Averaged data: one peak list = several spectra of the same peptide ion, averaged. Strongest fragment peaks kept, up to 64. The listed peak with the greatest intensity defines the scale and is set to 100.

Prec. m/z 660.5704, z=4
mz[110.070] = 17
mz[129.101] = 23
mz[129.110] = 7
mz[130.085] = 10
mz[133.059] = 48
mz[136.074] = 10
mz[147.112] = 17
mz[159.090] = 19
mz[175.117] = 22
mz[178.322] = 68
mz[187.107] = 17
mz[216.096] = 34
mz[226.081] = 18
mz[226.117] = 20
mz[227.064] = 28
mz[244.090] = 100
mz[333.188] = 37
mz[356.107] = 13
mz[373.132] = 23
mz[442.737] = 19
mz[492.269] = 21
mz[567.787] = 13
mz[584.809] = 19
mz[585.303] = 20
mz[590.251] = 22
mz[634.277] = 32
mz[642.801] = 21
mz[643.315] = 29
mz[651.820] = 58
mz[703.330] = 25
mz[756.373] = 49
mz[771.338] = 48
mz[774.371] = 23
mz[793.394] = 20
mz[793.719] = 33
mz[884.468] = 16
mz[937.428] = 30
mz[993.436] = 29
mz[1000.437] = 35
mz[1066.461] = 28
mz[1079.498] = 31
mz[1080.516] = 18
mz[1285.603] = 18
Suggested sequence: DQEPQLHTHAVVANVTQHN(+0.98)GEWK
How sure: 0.90
Modified residues: deamidation on N19; Chemical formula: C114H171N35O38; Share of listed intensity explained: 47%
Assigned peaks: y1 = 147.112 | y2 = 333.188 | y5 = 634.277 | y6 = 771.338 | y8 = 1000.437 | y11^2 = 642.801 | y20^3 = 756.373 | b2 = 244.090 | b3 = 373.132 | y1-H2O = 129.101 | y1-NH3 = 130.085 | b2-H2O = 226.081 | b2-NH3 = 227.064 | b3-NH3 = 356.107 | b20-H2O^2 = 1080.516 | a2 = 216.096 | internal-PQ = 226.117 | imm. H = 110.070 | imm. W = 159.090

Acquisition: The sample is from Escherichia coli. The technique used to fragment the peptides was HCD.